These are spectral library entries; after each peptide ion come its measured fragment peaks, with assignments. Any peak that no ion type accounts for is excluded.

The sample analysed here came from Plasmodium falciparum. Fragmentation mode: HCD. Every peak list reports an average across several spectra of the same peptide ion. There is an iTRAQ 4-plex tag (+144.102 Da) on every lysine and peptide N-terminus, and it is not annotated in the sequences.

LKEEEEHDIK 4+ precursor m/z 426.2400
145.11 12 whole tag
230.20 3 a1
253.09 3 HD internal
265.70 4 b2²⁺
274.19 3 y1-NH3
291.21 76 y1
330.22 22 b3²⁺
386.29 6 y2-H2O
394.74 43 b4²⁺
395.21 7 b7³⁺
402.25 7 KE internal
404.30 94 y2
421.74 4 parent-H2O⁴⁺
433.55 14 b8³⁺
450.26 4 b5-H2O²⁺
459.26 79 b5²⁺
501.32 4 y3-H2O
514.78 6 b6-H2O²⁺
519.33 51 y3
523.78 100 b6²⁺
531.29 9 KEE internal
577.77 5 y8-H2O²⁺
592.31 5 b7²⁺
649.83 8 b8²⁺
656.38 3 y4
659.43 4 b3
660.33 5 KEEE internal
788.48 5 b4
917.52 7 b5
ID confidence: confident

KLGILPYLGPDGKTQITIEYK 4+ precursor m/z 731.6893
136.08 16 imm Y
145.11 18 whole tag
187.14 5 IT-CO internal
215.14 8 IT internal
233.13 37 PY-CO internal
261.12 32 PY internal
291.22 39 y1
294.21 30 b3²⁺
350.75 51 b4²⁺
374.21 13 LPY internal
407.29 88 b5²⁺
431.23 7 PYLG internal
454.28 49 y2
455.82 27 b6²⁺
537.35 36 b7²⁺
561.32 5 y8-H2O²⁺
565.31 11 y3-H2O
583.32 33 y3
587.41 17 b3
672.50 17 a4
696.41 19 y4
700.50 52 b4
704.39 7 y16³⁺
734.94 53 y10²⁺
785.59 7 a5
792.45 10 y11²⁺
797.45 33 y5
813.58 79 b5
840.98 47 y12²⁺
860.49 6 y13-H2O²⁺
860.98 7 y13-NH3²⁺
869.49 100 y13²⁺
910.54 9 y6
926.03 34 y14²⁺
1007.56 14 y15²⁺
1056.09 30 y16²⁺
1073.70 15 b7
1139.65 6 y8
ID confidence: confident

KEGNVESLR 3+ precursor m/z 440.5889
145.11 46 whole tag
158.09 20 y1-NH3
175.12 37 y1
273.68 15 b2²⁺
302.19 14 b3²⁺
359.21 100 b4²⁺
359.71 34 b4²⁺ iso1
375.23 57 y3
408.74 18 b5²⁺
434.58 17 parent-H2O³⁺
434.91 42 parent-NH3³⁺
473.27 38 b6²⁺
486.27 22 y4-H2O
504.28 87 y4
507.78 15 b7-H2O²⁺
516.78 24 b7²⁺
603.34 31 y5
717.41 40 b4
774.41 17 y7
903.45 13 y8
ID confidence: confident

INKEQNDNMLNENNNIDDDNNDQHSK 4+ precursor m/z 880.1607
145.11 6 whole tag
229.09 3 NN internal
230.08 3 ND internal
291.21 16 y1
360.24 3 y2-H2O
378.25 39 y2
387.24 3 b4²⁺
451.27 6 b5²⁺
493.74 5 y7²⁺
497.30 3 y3-H2O
508.29 9 b6²⁺
515.31 22 y3
551.26 6 y8²⁺
557.29 3 b7-NH3²⁺
565.81 44 b7²⁺
600.26 3 y9-NH3²⁺
608.77 5 y9²⁺
613.82 4 b8-H2O²⁺
614.31 20 b8-NH3²⁺
622.83 100 b8²⁺
625.35 4 y4-H2O
626.34 13 y4-NH3
643.36 7 y4
644.43 3 b3
657.77 3 y10-NH3²⁺
666.28 6 y10²⁺
679.34 3 b9-H2O²⁺
679.84 6 b9-NH3²⁺
688.35 35 b9²⁺
744.89 6 b10²⁺
758.39 6 y5
773.48 5 b4
793.40 2 b11-NH3²⁺
801.91 9 b11²⁺
802.41 9 b11²⁺ iso1
866.43 5 b12²⁺
872.44 3 y6
885.38 2 y14-NH3²⁺
901.53 3 b5
986.48 3 y7
ID confidence: confident

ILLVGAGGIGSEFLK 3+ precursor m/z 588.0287
127.05 7 GS-H2O internal
129.07 3 GA internal
143.12 10 GI-CO internal
145.06 5 GS internal
145.11 14 whole tag
171.11 5 GI internal
186.09 4 GAG internal
189.09 4 SE-CO internal
199.07 5 SE-H2O internal
217.08 8 SE internal
228.13 3 VGA internal
230.20 5 a1
243.11 3 GAGG internal
249.12 3 EF-CO internal
256.09 13 GSE-H2O internal
258.19 12 b1
274.10 7 GSE internal
277.12 3 EF internal
291.22 100 y1
364.15 3 SEF internal
371.28 34 b2
403.73 3 y6-H2O²⁺
404.30 61 y2
421.17 3 GSEF internal
456.37 17 a3
484.36 74 b3
551.37 51 y3
555.44 5 a4
583.43 40 b4
640.45 56 b5
662.40 8 y4-H2O
680.41 13 y4
683.49 3 a6
711.49 17 b6
767.44 14 y5
768.51 16 b7
806.45 10 y6-H2O
824.46 50 y6
825.53 40 b8
ID confidence: confident